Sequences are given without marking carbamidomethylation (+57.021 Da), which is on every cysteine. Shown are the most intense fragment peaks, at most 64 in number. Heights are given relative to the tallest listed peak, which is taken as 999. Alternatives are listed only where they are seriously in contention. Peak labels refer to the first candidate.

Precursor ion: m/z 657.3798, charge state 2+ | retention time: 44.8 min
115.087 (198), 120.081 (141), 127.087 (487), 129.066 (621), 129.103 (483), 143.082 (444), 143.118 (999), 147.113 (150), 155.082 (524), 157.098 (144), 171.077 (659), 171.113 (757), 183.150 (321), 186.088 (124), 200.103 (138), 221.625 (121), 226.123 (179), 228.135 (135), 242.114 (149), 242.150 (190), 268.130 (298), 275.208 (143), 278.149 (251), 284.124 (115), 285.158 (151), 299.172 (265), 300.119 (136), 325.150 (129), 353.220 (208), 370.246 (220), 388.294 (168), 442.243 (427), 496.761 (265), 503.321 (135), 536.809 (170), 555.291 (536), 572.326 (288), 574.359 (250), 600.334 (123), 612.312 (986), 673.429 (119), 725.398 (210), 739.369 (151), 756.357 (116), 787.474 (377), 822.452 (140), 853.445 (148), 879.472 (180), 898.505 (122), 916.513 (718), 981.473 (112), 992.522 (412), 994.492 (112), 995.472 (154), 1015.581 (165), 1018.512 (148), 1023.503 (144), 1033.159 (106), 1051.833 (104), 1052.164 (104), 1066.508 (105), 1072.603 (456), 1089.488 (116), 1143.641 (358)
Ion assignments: 129.103 -> y1-H2O, 143.118 -> a2, 147.113 -> y1, 171.113 -> b2, 228.135 -> internal-AGV, 242.150 -> b3, 275.208 -> y2, 285.158 -> internal-NVA, 299.172 -> b4, 388.294 -> y3, 503.321 -> y4, 536.809 -> y10 2+, 572.326 -> y11 2+, 574.359 -> y5, 673.429 -> y6, 787.474 -> y7, 898.505 -> y8-H2O, 916.513 -> y8, 1015.581 -> y9, 1072.603 -> y10, 1143.641 -> y11
Candidates:
  GLAGVENVADLKK (confidence 99%)
PTMs: none; Monoisotopic mass: 1312.7351 Da; Precursor mass error: +7.6 ppm; Cleavages seen: 11 of 12; Protein's organism: Pogona vitticeps

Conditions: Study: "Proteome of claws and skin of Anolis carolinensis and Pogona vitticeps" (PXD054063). Organisms in this study: Anolis carolinensis and Pogona vitticeps. The peptides result from digestion with trypsin. How were the spectra acquired? On Orbitrap Exploris 480, using HCD.